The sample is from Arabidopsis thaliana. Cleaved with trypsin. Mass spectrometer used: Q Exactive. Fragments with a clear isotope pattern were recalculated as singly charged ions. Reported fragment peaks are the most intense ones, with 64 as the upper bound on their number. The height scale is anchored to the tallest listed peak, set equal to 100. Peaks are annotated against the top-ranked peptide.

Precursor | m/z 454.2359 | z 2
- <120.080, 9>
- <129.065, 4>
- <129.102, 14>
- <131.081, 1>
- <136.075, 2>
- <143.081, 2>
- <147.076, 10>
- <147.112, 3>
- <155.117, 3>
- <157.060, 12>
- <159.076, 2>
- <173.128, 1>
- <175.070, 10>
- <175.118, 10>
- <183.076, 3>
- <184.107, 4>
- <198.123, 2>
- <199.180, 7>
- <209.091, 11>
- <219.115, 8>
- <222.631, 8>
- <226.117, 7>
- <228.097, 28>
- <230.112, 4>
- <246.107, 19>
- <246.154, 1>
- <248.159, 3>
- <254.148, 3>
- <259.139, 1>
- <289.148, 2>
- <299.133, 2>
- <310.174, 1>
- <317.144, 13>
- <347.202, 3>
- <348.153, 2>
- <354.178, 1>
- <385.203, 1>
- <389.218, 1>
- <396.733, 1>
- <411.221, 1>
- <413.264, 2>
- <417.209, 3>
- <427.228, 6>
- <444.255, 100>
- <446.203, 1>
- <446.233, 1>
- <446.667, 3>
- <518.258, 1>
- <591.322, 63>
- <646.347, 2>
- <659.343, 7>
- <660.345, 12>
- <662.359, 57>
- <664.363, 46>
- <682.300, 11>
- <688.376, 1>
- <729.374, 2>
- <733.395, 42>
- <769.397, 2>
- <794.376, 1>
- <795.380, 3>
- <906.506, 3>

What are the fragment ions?
mz,ion
175.118,y1
347.202,y3
444.255,y4
222.631,y4^2
591.322,y5
662.359,y6
733.395,y7
175.070,b2
246.107,b3
317.144,b4
259.139,y2-17
427.228,y4-17
157.060,b2-18
228.097,b3-18
299.133,b4-18
446.203,b5-18
147.076,a2
289.148,a4
131.081,internal SA-28
143.081,internal AA
159.076,internal SA
230.112,internal SAA
417.209,internal FPAT
120.080,imm. F

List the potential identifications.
{"SSAAFPATR": "99%"}

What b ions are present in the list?
b2, b3 and b4.

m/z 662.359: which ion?
Peak m/z 662.359 -> y6: the last 6 residues (AFPATR), charge 1+.

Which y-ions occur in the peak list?
y1, y3, y4, y5, y6 and y7.

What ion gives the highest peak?
Assignment for m/z 444.255: y4, i.e. the last 4 residues (PATR), charge 1+.